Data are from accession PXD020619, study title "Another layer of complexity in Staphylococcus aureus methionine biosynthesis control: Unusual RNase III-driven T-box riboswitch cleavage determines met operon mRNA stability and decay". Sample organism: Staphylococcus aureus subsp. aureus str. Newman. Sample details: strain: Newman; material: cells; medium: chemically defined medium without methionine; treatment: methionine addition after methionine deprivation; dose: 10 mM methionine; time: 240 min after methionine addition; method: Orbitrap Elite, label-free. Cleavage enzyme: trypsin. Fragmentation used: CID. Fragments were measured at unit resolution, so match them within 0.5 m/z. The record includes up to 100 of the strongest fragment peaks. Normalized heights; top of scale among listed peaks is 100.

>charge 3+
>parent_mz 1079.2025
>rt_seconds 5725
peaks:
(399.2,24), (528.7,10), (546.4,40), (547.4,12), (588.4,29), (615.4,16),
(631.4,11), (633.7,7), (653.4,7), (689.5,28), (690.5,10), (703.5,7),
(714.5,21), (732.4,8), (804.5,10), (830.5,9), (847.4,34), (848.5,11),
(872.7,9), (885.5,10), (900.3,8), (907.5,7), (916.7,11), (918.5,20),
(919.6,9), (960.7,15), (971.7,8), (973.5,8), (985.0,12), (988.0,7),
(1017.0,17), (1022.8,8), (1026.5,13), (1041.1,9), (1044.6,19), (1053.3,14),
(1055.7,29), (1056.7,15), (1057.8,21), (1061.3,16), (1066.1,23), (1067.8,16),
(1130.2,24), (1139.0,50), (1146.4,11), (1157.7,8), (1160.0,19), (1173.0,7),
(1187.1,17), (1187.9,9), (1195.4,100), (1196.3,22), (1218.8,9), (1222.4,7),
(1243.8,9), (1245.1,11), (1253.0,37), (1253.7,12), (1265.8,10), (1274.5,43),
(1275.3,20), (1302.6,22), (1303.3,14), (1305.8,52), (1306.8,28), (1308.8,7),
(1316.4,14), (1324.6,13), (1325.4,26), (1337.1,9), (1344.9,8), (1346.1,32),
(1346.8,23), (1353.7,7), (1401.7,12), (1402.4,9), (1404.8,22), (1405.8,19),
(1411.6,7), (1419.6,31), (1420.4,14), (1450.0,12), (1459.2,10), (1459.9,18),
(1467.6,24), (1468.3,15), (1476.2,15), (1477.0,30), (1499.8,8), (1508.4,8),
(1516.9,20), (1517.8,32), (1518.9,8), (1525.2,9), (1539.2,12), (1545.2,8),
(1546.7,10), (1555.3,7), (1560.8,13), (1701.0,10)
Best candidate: [+57.0215]-INNFSVDLKPNQYQIVSYHNDTPGMVGK
Estimated confidence: likely
Peak annotations: b3 399.2, b4 546.4, b4+i 547.4, y6 588.4, b5-H2O 615.4, y12^2 653.4, y7 689.5, y7+i 690.5, b12^2 or b6-H2O 714.5, b6 732.4, y8 804.5, b7-NH3 830.5, b7 847.4, b7+i 848.5, b15-H2O^2 907.5, b15^2 916.7, y9 918.5, y9+i 919.6, y27^3 1022.8, y18^2 1026.5, y10 1055.7, y10+i 1056.7, y20^2 1139.0, a10 1157.7, b19^2 1160.0, y21^2 1195.4, y11 1218.8, y22^2 1253.0, b21^2 1274.5, y23^2 1302.6, y12 1305.8, y12+i 1306.8, b22^2 1324.6, y24^2 1346.1, b24^2 1401.7, y13 1404.8, y13+i 1405.8, y25^2 1419.6, y26^2 1476.2, y14-H2O 1499.8, b26^2 1516.9, y14 1517.8, y14+i 1518.9, b27^2 1545.2